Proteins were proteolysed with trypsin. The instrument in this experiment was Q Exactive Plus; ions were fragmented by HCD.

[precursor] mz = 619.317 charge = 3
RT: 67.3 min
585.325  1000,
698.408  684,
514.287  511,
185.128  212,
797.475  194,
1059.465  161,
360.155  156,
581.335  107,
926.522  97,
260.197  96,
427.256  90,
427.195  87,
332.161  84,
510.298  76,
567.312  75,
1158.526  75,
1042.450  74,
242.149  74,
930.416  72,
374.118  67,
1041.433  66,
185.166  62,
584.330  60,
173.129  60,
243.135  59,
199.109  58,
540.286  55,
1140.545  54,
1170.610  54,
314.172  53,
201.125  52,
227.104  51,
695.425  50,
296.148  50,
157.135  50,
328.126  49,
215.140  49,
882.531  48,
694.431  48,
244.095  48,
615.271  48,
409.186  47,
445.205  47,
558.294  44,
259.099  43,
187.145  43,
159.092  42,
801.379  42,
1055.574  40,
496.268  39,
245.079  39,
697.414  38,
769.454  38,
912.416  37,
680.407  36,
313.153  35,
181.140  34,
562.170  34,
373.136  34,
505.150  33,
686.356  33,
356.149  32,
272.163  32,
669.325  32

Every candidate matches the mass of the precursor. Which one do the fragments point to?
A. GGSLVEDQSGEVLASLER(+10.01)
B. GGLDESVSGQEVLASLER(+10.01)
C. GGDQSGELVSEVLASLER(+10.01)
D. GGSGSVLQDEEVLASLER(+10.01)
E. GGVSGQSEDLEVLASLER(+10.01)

D - GGSGSVLQDEEVLASLER(+10.01). Matched b and y ions by option: 11 for A, 11 for B, 11 for C, 18 for D and 11 for E.

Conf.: secure, 99%
Peaks accounted for: int SL-CO 173.13, y1 185.13, int SL 201.13, int LE-CO 215.14, int LQ 242.15, int LE 243.14, int QD 244.10, int DE 245.08, b4 259.10, int LAS 272.16, y2 314.17, b5-H2O 328.13, int QDE 373.14, int DEE 374.12, b6-H2O 427.20, y3 427.26, b6 445.21, y4-H2O 496.27, y4 514.29, b7-H2O 540.29, b7 558.29, y5-H2O 567.31, y5 585.33, b8-NH3 669.33, y6-H2O 680.41, b8 686.36, y6 698.41, y7 797.48, b9 801.38, b10-H2O 912.42, y8 926.52, b10 930.42, b11-H2O 1041.43, b11-NH3 1042.45, y9 1055.57, b11 1059.47, b12 1158.53, y10 1170.61